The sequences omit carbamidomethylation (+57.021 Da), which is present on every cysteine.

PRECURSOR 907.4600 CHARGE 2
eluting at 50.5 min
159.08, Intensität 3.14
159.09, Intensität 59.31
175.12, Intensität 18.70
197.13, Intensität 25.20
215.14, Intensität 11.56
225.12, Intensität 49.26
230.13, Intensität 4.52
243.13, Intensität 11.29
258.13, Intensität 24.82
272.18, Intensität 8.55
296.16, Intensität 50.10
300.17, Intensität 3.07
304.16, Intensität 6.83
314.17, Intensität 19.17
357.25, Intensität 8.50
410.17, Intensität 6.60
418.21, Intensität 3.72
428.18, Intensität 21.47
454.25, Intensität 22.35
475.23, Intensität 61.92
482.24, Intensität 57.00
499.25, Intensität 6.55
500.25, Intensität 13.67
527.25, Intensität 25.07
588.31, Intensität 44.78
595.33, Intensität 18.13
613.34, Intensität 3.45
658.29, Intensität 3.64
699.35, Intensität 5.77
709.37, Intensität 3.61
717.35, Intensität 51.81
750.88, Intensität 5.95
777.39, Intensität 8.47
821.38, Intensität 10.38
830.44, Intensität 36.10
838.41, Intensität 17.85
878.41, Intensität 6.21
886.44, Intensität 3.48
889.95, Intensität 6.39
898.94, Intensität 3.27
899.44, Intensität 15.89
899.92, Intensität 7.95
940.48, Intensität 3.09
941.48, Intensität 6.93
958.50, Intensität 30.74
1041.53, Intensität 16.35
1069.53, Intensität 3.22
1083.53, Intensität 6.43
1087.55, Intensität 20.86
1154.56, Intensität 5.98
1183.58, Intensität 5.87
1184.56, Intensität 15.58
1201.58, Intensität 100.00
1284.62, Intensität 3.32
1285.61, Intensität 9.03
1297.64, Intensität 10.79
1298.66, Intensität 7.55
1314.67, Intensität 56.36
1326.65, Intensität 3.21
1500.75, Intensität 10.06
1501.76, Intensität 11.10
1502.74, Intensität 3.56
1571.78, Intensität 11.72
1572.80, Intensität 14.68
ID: (ac)-TVAWLNEQLELGNER [99%]
Monoisotopic mass: 1812.9006 Da | Mass error: +2.7 ppm | Intensity explained: 78% | Bond coverage: 13 of 14 | Protein: Dual specificity protein phosphatase 6 (DUSP6, Q16828) | Protein's organism: Homo sapiens | Residues the ladder does not order: T1-V2
Assigned peaks:
* 159.09 = imm. W
* 175.12 = y1
* 215.14 = a2
* 225.12 = b2-H2O
* 243.13 = b2
* 258.13 = internal AW
* 272.18 = internal WL-CO
* 296.16 = b3-H2O
* 300.17 = internal WL
* 304.16 = y2
* 314.17 = b3
* 418.21 = y3
* 475.23 = y4
* 482.24 = b4-H2O
* 500.25 = b4
* 588.31 = y5
* 595.33 = b5-H2O
* 613.34 = b5
* 699.35 = y6-H2O
* 709.37 = b6-H2O
* 717.35 = y6
* 750.88 = y12^2
* 777.39 = y13-H2O^2
* 830.44 = y7
* 838.41 = b7-H2O
* 898.94 = p-NH3^2
* 940.48 = y8-H2O
* 941.48 = y8-NH3
* 958.50 = y8
* 1069.53 = y9-H2O
* 1087.55 = y9
* 1183.58 = y10-H2O
* 1184.56 = y10-NH3
* 1201.58 = y10
* 1297.64 = y11-NH3
* 1314.67 = y11
* 1500.75 = y12
* 1501.76 = y12 iso1
* 1571.78 = y13

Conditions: The material is from Homo sapiens. Peptides were produced with trypsin as the protease. Fragment ions were generated by HCD.